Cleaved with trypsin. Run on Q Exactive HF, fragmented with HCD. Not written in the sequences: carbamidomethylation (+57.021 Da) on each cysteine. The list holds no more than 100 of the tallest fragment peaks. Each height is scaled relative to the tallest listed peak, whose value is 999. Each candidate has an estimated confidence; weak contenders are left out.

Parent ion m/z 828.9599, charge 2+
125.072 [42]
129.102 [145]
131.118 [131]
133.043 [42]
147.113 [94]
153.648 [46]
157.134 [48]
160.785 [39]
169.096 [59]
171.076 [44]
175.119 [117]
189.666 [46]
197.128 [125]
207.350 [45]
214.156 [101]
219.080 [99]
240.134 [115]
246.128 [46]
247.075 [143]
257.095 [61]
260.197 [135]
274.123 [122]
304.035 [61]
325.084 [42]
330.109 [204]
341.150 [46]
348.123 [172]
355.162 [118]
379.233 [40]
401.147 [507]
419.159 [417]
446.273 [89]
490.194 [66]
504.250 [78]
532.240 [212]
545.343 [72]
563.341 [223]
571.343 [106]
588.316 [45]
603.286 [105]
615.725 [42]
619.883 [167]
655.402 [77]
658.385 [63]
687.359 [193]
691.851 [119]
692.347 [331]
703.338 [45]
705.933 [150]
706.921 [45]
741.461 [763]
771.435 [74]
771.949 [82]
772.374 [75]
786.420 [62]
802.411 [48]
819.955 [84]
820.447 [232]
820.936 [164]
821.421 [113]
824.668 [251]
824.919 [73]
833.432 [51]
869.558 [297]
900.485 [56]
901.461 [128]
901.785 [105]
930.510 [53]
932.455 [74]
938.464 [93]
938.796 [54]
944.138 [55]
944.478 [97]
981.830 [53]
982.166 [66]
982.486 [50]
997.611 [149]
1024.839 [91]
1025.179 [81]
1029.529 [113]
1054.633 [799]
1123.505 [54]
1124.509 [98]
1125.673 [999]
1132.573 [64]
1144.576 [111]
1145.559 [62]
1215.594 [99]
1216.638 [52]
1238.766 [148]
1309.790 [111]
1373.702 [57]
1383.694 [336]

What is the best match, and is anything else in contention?
DMTAIAGQKPVVTVAR
Estimated confidence: 99%

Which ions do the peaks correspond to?
175.119 y1, 446.273 y4, 545.343 y5, 741.461 y7, 869.558 y8, 997.611 y9, 1054.633 y10, 1125.673 y11, 563.341 y11 2+, 1238.766 y12, 619.883 y12 2+, 1309.790 y13, 655.402 y13 2+, 705.933 y14 2+, 771.435 y15 2+, 247.075 b2, 348.123 b3, 419.159 b4, 532.240 b5, 603.286 b6, 330.109 b3-H2O, 401.147 b4-H2O, 219.080 a2, 504.250 a5, 819.955 p-H2O 2+, 820.447 p-NH3 2+, 197.128 int(PV)

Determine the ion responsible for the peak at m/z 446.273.
The ion observed at m/z 446.273 is y4. It represents the last 4 residues (TVAR), charge 1+.

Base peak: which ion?
The identity of the m/z 1125.673 peak is y11: the last 11 residues (AGQKPVVTVAR), charge 1+.

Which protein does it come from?
Large ribosomal subunit protein uL5 (rplE, A0A1S2AJW7, Shewanella algae), residues 56 to 71 (not unique: other genes encoding it, 1).